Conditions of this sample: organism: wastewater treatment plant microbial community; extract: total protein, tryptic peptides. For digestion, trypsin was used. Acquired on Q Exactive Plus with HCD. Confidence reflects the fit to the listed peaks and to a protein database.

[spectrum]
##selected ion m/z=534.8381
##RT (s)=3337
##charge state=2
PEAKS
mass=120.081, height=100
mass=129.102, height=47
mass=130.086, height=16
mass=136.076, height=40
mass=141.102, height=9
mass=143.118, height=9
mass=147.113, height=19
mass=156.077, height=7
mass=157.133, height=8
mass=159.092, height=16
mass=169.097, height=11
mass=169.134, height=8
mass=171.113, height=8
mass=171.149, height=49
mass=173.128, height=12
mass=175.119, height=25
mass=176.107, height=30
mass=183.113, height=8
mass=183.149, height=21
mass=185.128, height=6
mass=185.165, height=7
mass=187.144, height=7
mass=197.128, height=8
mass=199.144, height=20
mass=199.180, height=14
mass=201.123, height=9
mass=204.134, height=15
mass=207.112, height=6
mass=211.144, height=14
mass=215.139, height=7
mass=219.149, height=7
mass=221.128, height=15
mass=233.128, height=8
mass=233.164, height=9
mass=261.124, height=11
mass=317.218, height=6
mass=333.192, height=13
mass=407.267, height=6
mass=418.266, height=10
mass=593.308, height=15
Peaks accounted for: y1 (147.113), y2 (204.134), y3 (317.218), y4 (418.266), b2 (199.144), y1-18 (129.102), y1-17 (130.086), a2 (171.149)
Top candidate: VVEPLITIGK
Match confidence: 0.50
Close rivals: VVEPIITLGK (0.50)
Mass alone cannot separate the I and L versions.
Neutral mass: 1067.662 Da